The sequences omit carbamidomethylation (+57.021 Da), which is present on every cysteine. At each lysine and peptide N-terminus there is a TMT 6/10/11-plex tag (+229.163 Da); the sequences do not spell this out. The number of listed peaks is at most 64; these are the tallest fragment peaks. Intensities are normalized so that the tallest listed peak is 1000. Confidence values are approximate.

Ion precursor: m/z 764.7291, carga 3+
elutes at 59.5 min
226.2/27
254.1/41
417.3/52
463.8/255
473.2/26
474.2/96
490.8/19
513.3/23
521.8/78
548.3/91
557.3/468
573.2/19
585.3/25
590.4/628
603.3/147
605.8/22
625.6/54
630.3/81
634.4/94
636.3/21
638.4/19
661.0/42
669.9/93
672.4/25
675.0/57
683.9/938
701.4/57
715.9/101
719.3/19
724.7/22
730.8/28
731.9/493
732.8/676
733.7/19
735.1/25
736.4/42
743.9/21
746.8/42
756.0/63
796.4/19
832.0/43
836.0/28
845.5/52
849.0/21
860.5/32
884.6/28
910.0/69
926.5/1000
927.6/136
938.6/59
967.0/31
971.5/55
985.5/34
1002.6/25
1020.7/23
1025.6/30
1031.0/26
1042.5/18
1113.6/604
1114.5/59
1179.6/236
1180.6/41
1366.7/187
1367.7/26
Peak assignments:
mz,ion
474.2,y6
630.3,y8
701.4,y9
926.5,y12
463.8,y12^2+
1025.6,y13
513.3,y13^2+
1179.6,y15
590.4,y15^2+
845.5,y21^2+
603.3,b4
985.5,b8
1042.5,b9
1113.6,b10
557.3,b10^2+
634.4,b12^2+
1366.7,b13
683.9,b13^2+
732.8,b14^2+
832.0,b17^2+
860.5,b18^2+
910.0,b19^2+
938.6,b20^2+
967.0,b21^2+
1002.6,b22^2+
1031.0,b23^2+
585.3,b4-18
675.0,b13-18^2+
672.4,a5
927.6,y12 13C
1114.5,b10 13C
1180.6,y15 13C
1367.7,b13 13C
Candidate sequences:
  QSGTPPGMGAPGVPGAAGVGGAGGR 99%
Mods: only the fixed ones
Calculated mass: 2291.1644 Da
Precursor error: +0.5 ppm
Intensity explained: 79%
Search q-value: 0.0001
Taxon: Homo sapiens

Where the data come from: Sample source (organism): Homo sapiens. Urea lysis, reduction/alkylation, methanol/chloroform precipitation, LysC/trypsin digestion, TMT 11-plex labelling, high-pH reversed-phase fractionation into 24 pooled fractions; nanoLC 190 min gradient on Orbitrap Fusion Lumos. The sample: run type: fraction series; strain: Jurkat; material: cells; health: T-cell acute lymphoblastic leukemia cell line; time: 4 hours; tmt channels: vehicle (DMSO) x3, ALV1 1 µM, ALV2 1 µM; fraction: 3. Protease: trypsin. Spectra from Orbitrap Fusion Lumos, fragmentation method CID. MS2 resolution: low (0.5 m/z tolerance).